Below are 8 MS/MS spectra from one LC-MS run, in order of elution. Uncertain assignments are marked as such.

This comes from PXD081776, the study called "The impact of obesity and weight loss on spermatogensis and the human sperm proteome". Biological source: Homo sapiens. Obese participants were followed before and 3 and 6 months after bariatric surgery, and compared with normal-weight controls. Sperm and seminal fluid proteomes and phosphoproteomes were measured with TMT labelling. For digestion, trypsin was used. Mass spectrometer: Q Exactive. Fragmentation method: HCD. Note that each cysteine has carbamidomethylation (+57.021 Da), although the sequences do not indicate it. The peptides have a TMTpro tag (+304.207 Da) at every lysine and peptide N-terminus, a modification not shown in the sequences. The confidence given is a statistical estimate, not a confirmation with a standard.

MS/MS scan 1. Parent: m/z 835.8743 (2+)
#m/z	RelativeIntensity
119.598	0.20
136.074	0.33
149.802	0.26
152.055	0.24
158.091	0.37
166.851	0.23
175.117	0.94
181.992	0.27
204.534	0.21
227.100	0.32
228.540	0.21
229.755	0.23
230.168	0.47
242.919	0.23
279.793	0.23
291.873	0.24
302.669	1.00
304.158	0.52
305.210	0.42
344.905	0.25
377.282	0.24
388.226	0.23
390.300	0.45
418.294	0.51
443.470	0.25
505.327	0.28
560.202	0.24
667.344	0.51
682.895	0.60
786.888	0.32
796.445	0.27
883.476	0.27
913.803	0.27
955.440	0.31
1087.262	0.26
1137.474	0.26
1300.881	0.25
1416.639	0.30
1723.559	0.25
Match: ISYQSSS(+79.97)TEER (tentative, 40%); alternatively ISYQSS(+79.97)STEER (speculative, 35%); alternatively ISYQSSST(+79.97)EER (speculative, 20%)
The site of the modification is ambiguous.
Peaks accounted for for the leading candidate: 136.074: imm Y, 158.091: y1-NH3, 175.117: y1, 304.158: y2, 305.210: whole tag, 390.300: a1, 418.294: b1, 505.327: b2, 786.888: prec-H3PO4²⁺, 796.445: b4, 883.476: b5

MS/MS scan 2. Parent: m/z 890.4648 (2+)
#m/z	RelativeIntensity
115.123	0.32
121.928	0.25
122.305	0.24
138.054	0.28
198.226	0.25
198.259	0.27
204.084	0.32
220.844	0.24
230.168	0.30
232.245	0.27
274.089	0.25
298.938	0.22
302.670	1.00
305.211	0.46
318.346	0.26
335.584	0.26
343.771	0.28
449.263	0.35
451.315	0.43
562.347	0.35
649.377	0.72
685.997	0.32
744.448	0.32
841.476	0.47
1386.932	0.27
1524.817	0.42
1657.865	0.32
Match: GSISIQT(+79.97)EEK (good, 90%)
Intensity explained: 28%; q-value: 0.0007; Protein: Semenogelin-2 (SEMG2, Q02383)
Peaks accounted for: 449.263: b2, 451.315: y1, 562.347: b3, 649.377: b4, 744.448: b5-H2O, 841.476: prec-H3PO4²⁺

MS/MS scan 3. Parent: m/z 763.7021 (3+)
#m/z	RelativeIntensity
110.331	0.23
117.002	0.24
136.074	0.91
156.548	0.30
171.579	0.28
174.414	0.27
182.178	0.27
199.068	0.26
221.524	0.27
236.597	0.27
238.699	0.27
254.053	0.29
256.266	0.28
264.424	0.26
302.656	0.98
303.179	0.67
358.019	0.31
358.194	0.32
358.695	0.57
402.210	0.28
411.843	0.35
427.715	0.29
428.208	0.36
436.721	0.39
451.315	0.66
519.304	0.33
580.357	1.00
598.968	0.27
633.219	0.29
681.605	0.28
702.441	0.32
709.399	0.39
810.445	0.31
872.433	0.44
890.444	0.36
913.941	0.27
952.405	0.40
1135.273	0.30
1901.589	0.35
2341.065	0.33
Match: DVS(+79.97)QSSIYSQTEEK (good, 85%); alternatively DVSQS(+79.97)SIYSQTEEK (speculative, 5%)
The site of the modification is ambiguous.
Intensity explained: 26%; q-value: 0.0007; Protein: Semenogelin-1 (SEMG1, P04279)
Peaks accounted for for the leading candidate: 136.074: imm Y, 451.315: y1, 519.304: b2, 580.357: y2, 709.399: y3, 810.445: y4, 890.444: b6-H3PO4

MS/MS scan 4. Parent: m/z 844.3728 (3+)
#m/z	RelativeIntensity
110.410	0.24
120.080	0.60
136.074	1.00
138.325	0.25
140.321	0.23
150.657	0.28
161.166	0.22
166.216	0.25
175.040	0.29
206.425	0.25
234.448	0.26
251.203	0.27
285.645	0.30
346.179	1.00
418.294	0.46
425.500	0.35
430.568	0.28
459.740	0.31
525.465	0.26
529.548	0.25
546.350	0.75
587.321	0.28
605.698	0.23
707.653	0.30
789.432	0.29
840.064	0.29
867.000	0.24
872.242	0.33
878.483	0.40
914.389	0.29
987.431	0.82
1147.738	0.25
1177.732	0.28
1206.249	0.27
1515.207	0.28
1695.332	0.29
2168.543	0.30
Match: LQSSSASYGGGFGGGS(+79.97)CQLGGGR (good, 85%)
Intensity explained: 42%; Protein: Keratin, type I cytoskeletal 13 (KRT13, P13646)
Peaks accounted for: 120.080: imm F, 136.074: imm Y, 346.179: y4, 418.294: b1, 546.350: b2, 587.321: y6, 789.432: b5-H2O, 878.483: b6, 987.431: y11-H3PO4

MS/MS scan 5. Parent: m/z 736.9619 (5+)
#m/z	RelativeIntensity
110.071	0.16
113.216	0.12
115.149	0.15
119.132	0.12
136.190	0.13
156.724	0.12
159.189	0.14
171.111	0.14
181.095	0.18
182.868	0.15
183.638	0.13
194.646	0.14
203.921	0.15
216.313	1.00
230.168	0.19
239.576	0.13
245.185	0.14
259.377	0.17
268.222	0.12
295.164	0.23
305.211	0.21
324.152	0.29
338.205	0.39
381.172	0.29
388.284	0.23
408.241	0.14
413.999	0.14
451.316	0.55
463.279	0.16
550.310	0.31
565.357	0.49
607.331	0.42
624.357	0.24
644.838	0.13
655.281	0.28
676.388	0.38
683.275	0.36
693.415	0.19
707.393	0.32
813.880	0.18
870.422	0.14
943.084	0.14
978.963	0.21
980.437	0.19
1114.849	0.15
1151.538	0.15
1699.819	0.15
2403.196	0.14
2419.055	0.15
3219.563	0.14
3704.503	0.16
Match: GTSGQPPEGCAAPTVIVSNHNLT(+79.97)DTVQNK (speculative, 15%); alternatively GTSGQPPEGCAAPTVIVSNHNLTDT(+79.97)VQNK (speculative, 15%); alternatively GTSGQPPEGCAAPTVIVS(+79.97)NHNLTDTVQNK (speculative, 15%); alternatively GTSGQPPEGCAAPT(+79.97)VIVSNHNLTDTVQNK (speculative, 10%)
The site of the modification is ambiguous.
Peaks accounted for for the leading candidate: 110.071: imm H, 305.211: whole tag, 324.152: internal-PPE, 381.172: internal-PPEG, 451.316: y1, 463.279: b2, 550.310: b3, 565.357: y2, 607.331: b4, 676.388: y3-NH3, 693.415: y3

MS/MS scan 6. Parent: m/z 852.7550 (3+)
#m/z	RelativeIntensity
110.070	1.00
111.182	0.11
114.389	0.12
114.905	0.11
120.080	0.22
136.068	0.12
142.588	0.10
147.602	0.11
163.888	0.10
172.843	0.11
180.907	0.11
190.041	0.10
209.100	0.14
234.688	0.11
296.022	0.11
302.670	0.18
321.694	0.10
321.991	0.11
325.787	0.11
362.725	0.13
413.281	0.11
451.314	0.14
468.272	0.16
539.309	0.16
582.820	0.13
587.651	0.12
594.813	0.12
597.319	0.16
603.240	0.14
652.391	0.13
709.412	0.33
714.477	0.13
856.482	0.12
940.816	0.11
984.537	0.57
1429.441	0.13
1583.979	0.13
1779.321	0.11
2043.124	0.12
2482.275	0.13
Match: YALGFQHALS(+79.97)PSTSTCK (tentative, 45%); alternatively YALGFQHALSPSTS(+79.97)TCK (speculative, 15%); alternatively YALGFQHALSPS(+79.97)TSTCK (speculative, 10%); alternatively YALGFQHALSPST(+79.97)STCK (speculative, 10%)
The site of the modification is ambiguous.
Peaks accounted for for the leading candidate: 110.070: imm H, 120.080: imm F, 209.100: internal-HA, 451.314: y1, 468.272: b1, 539.309: b2, 652.391: b3, 709.412: b4, 856.482: b5, 984.537: b6

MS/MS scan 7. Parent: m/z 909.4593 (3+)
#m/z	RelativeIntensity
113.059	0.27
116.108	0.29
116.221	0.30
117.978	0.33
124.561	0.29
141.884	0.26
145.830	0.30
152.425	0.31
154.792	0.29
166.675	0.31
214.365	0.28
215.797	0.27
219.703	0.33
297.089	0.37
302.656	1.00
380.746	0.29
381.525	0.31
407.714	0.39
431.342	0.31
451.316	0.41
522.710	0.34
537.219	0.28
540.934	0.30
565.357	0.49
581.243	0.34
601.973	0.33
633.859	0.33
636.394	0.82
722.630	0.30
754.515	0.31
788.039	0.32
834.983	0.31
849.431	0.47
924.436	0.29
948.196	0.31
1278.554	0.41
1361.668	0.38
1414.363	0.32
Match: QGGSQSSY(+79.97)VLQTEELVANK (tentative, 60%); alternatively QGGSQSS(+79.97)YVLQTEELVANK (speculative, 25%)
The site of the modification is ambiguous.
Protein: Semenogelin-1 (SEMG1, P04279)
Peaks accounted for for the leading candidate: 451.316: y1, 565.357: y2, 636.394: y3, 849.431: b6, 1278.554: b9

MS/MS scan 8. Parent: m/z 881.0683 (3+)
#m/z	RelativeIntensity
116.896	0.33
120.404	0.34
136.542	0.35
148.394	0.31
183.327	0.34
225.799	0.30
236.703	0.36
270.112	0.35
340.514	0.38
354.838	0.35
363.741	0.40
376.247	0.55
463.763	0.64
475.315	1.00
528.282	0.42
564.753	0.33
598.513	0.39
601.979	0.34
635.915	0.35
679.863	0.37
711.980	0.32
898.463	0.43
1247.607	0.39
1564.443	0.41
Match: AVIS(+79.97)PDGECSIDDLSFYVNR (tentative, 60%)
Peaks accounted for: 376.247: b1, 475.315: b2, 898.463: y7